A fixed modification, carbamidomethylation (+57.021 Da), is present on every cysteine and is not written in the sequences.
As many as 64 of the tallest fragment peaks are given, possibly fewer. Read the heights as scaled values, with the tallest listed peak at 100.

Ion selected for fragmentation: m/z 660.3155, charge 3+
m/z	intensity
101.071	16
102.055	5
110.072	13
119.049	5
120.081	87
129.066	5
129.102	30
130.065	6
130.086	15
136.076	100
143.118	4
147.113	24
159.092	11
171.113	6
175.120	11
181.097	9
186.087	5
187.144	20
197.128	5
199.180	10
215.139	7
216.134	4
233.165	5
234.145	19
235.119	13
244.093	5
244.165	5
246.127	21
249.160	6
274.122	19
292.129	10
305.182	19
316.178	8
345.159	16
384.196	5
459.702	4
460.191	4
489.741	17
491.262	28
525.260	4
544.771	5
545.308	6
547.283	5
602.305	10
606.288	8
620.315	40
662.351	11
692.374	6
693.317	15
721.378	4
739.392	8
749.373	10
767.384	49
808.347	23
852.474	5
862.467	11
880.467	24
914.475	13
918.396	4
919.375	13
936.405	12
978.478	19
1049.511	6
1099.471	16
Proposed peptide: HPVTGQFLYQDSN(+0.98)WASK (0.99)
Mods: deamidation on N13; Formula: C90H127N23O28; Monoisotopic mass: 1977.9221 Da; Error: +1.3 ppm; Intensity explained: 71%; Cleavages seen: 12 of 16; Protein match: Transferrin receptor protein 1 (TFRC, P02786); Stretches of unproven order: H1-P2, V3-Q6
Ions assigned: 101.071 imm Q, 110.072 imm H, 120.081 imm F, 129.102 y1-18, 130.086 y1-17, 136.076 imm Y, 147.113 y1, 159.092 imm W, 186.087 int. GQ, 197.128 int. PV, 216.134 y2-18, 234.145 y2, 235.119 b2, 244.093 int. QD, 292.129 int. YQ, 305.182 y3, 316.178 b3-18, 384.196 b7^2, 459.702 y8-18^2, 460.191 y8-17^2, 491.262 y4, 602.305 b6-18, 606.288 y5, 620.315 b6, 693.317 y6, 739.392 a7, 749.373 b7-18, 767.384 b7, 808.347 y7, 852.474 a8, 880.467 b8, 918.396 y8-18, 919.375 y8-17, 936.405 y8, 1099.471 y9

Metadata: This sample is of Homo sapiens origin. The sample: strain: primary erythroid progenitor (CFU-E) cells; material: whole cell lysate; clinical group: healthy donor; treatment: unstimulated, growth factor deprived; method: label-free LC-MS/MS, Q Exactive. The sample was digested using trypsin. Fragmentation by HCD.